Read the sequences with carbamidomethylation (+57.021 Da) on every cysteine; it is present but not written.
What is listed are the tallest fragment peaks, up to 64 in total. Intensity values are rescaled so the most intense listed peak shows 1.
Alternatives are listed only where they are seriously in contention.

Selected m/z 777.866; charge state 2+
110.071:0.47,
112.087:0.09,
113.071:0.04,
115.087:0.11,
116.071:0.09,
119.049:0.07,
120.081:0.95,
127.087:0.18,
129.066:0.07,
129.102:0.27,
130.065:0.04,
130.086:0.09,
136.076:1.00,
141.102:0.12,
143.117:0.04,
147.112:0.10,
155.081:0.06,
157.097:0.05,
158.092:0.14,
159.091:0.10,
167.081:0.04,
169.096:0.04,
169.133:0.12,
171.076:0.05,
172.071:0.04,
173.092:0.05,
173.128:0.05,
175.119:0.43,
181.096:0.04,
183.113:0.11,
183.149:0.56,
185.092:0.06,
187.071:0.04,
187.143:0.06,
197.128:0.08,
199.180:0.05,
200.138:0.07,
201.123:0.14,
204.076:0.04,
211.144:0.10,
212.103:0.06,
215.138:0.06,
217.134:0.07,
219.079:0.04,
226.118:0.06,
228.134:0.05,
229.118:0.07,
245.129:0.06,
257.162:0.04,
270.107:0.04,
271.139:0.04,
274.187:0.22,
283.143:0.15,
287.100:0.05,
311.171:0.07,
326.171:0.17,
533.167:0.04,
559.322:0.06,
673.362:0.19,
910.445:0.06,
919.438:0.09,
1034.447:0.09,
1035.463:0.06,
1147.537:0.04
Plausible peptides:
1. FYPIDMDNGVEVR, 0.99
Elemental formula: C69H103N17O22S; Matched intensity: 61%; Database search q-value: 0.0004; Neutral mass: 1553.717 Da; Stretches of unproven order: F1-P3, M6-D7, G9-E11
Marked peaks:
m/z 112.087: imm R-17
m/z 120.081: imm F
m/z 129.102: int(GV-28)
m/z 136.076: imm Y
m/z 157.097: int(GV)
m/z 158.092: y1-17
m/z 172.071: int(NG)
m/z 175.119: y1
m/z 183.149: int(PI-28)
m/z 201.123: int(ID-28)
m/z 211.144: int(PI)
m/z 229.118: int(ID)
m/z 257.162: y2-17
m/z 271.139: int(NGV)
m/z 274.187: y2
m/z 283.143: a2
m/z 287.100: int(DNG)
m/z 326.171: int(PID)
m/z 559.322: y5
m/z 673.362: y6
m/z 919.438: y8
m/z 1034.447: y9
m/z 1147.537: y10

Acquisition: The protease here was trypsin. Frag. method: HCD.